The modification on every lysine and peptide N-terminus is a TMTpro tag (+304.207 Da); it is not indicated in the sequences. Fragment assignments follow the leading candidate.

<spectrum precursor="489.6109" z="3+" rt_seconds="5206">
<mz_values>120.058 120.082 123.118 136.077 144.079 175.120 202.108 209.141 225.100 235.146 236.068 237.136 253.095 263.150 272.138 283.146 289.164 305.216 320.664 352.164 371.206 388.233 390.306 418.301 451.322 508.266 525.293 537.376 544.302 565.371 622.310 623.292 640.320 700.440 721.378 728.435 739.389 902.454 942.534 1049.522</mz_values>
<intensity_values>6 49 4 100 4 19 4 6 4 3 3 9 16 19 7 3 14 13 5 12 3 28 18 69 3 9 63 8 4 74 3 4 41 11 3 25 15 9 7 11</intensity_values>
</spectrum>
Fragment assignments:
immonium F 120.082
immonium Y 136.077
y1 175.120
internal HV-CO 209.141
internal DH-CO 225.100
internal HV 237.136
internal DH 253.095
y4²⁺ 263.150
y2-NH3 272.138
y2 289.164
cleaved tag 305.216
y5²⁺ 320.664
internal VDH 352.164
y3-NH3 371.206
y3 388.233
a1 390.306
b1 418.301
y4-NH3 508.266
y4 525.293
a2 537.376
b2 565.371
y5-H2O 622.310
y5-NH3 623.292
y5 640.320
a3 700.440
y6-H2O 721.378
b3 728.435
y6 739.389
y7 902.454
b5 942.534
y8 1049.522
Matches:
  IFYVDHVNR - 0.99
Modifications: only the fixed ones
Matched intensity: 95%
Backbone bonds with an ion: 8 of 8
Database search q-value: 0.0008
Source protein: E3 ubiquitin-protein ligase HECW2 (Hecw2, Q6I6G8)
Protein positions: 829-837
Species: Mus musculus

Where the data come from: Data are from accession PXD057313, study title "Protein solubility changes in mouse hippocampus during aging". Taxonomy: Mus musculus. Peptides were generated by digestion with trypsin. The instrument in this experiment was Orbitrap Exploris 480; ions were fragmented by HCD.